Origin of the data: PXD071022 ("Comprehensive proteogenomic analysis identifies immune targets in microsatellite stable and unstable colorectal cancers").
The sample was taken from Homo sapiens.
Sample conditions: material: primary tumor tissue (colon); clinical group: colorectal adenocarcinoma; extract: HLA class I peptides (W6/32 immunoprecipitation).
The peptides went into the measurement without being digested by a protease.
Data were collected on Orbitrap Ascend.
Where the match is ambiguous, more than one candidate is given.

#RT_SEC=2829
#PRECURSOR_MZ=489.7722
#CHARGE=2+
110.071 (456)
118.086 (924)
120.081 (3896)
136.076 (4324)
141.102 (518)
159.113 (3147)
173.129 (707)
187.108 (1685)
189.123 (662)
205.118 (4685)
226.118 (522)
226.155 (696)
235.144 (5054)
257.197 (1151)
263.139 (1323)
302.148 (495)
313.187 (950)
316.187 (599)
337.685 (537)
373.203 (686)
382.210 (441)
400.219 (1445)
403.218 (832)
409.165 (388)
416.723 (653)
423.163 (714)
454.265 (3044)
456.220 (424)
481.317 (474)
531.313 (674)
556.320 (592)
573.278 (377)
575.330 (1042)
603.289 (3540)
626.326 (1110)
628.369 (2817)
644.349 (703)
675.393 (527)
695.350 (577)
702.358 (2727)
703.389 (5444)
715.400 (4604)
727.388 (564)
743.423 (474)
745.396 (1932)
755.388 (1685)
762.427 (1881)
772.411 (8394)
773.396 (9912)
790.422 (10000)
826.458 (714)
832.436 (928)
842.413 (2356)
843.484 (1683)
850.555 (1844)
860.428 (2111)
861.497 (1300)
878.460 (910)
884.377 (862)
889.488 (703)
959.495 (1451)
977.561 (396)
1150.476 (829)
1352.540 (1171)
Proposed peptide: FARSLQSVA
ID confidence: 98%
Mods: none | Elemental formula: C43H71N13O13 | Explained intensity: 37% | Protein: Large ribosomal subunit protein eL15 (RPL15, P61313) | Organism: Homo sapiens | Residues whose order the peaks leave open: F1-L5
What each peak is: [(189.123, "y2"), (575.330, "b5"), (703.389, "b6"), (790.422, "b7"), (889.488, "b8"), (772.411, "b7-H2O"), (773.396, "b7-NH3"), (675.393, "a6"), (762.427, "a7"), (861.497, "a8"), (120.081, "F immonium")]
Another precursor seems to contribute: VYSPKSPSL (2+, m/z 489.27): b2 263.139, y3 316.187, y4 403.218, y5 531.313, y6 628.369, y7 715.400, y8 878.460